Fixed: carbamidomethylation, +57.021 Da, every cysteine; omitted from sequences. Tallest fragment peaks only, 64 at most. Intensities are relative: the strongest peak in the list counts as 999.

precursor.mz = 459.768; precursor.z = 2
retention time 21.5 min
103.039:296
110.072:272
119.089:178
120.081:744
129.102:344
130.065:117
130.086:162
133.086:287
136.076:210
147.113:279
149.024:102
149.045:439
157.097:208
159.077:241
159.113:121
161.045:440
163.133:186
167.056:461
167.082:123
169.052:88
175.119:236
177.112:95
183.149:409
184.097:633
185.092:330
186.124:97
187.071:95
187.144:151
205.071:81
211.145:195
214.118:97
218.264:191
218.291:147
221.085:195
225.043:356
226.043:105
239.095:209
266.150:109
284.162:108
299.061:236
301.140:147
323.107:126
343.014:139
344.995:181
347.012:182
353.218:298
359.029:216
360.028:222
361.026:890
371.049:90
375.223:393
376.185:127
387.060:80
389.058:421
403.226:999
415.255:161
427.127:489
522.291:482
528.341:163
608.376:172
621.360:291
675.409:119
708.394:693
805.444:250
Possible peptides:
1) LPSVFK(+100.02)K (99%)
Mods: succinylation on K6
Explained intensity: 33%
Source protein: 3-ketoacyl-CoA thiolase, mitochondrial (Acaa2, Q8BWT1)
Organism: Mus musculus
Measured neutral mass: 917.521 Da
Residues whose order the peaks leave open: none
Annotation: 403.226 is y6++, 120.081 is immonium F, 708.394 is y5, 522.291 is y3, 183.149 is a2, 375.223 is y2, 129.102 is y1-H2O, 621.360 is y4, 147.113 is y1, 805.444 is y6, 211.145 is b2, 130.086 is y1-NH3, 266.150 is int PSV-H2O, 284.162 is int PSV

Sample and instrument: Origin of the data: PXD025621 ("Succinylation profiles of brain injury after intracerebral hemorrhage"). Species: Mus musculus. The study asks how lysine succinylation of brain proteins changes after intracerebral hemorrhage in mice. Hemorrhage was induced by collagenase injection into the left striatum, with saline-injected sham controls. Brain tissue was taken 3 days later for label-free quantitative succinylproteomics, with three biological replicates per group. Sample details: strain: C57BL/6; material: brain tissue; treatment: sham (saline injection); time: 3 days after surgery; extract: succinyllysine-enriched peptides. Digest: trypsin. The spectra come from Q Exactive HF, and fragmentation was by HCD.